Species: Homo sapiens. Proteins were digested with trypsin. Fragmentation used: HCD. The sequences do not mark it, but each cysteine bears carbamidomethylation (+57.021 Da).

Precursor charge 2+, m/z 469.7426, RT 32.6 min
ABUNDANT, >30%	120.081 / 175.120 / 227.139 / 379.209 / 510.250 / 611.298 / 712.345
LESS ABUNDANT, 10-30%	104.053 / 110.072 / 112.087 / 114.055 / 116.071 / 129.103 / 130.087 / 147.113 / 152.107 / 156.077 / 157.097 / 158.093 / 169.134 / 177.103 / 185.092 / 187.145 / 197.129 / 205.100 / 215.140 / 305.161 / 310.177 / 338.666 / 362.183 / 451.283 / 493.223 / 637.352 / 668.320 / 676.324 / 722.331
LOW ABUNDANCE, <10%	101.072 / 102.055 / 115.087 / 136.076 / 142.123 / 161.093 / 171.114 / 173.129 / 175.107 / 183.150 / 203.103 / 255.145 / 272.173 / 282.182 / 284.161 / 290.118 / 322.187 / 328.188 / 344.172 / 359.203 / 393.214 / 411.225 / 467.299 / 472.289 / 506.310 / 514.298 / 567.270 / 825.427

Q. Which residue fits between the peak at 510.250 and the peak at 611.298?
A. The gap is 101.048, which matches threonine (T), residue mass 101.048.

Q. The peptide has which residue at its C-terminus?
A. R, arginine.

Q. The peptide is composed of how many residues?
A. Number of residues: 8.

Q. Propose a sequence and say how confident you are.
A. (ac)-ALTTMGFR (almost certain)

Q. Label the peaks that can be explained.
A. 104.053 = immonium M; 112.087 = immonium R-NH3; 114.055 = b1; 120.081 = immonium F; 158.093 = y1-NH3; 175.107 = int TT-CO; 175.120 = y1; 185.092 = int TT-H2O; 187.145 = int LT-CO; 197.129 = int LT-H2O; 203.103 = int TT; 215.140 = int LT; 227.139 = b2; 290.118 = int TMG; 305.161 = y2-NH3; 310.177 = b3-H2O; 322.187 = y2; 328.188 = b3; 362.183 = y3-NH3; 379.209 = y3; 411.225 = b4-H2O; 493.223 = y4-NH3; 510.250 = y4; 611.298 = y5; 712.345 = y6; 825.427 = y7

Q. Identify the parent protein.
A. Sorcin (SRI, P30626), residues 128 to 135.

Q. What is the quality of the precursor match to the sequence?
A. Expected m/z 469.7418; deviation +1.6 ppm.

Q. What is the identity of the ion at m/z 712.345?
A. The m/z 712.345 peak is y6, meaning the last 6 residues (TTMGFR), charge 1+.